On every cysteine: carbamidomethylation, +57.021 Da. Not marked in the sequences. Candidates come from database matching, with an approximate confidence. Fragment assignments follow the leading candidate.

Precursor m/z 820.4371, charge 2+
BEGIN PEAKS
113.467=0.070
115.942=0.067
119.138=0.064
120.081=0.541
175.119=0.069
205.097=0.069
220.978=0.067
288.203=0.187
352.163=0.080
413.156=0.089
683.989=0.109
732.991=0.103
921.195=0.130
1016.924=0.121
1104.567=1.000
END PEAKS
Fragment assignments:
120.08  imm F
175.12  y1
205.10  b2
288.20  y2
352.16  b3
Leading candidate: FGFALPFLGWTDLR
Confidence: 90%
Modifications: none | Elemental formula: C82H114N18O18 | Calculated monoisotopic mass: 1638.8558 Da | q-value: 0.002 | Protein match: Membrane protein insertase YidC (yidC, S6A9A8) | Observed mass: 1638.860 Da | Residues the ladder does not order: F1-G2, A4-D12

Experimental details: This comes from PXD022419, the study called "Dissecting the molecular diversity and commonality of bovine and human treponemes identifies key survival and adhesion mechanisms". Recorded for this sample: organism: Treponema pedis; material: cell pellet. Digestion protease: trypsin. Data were collected on Q Exactive.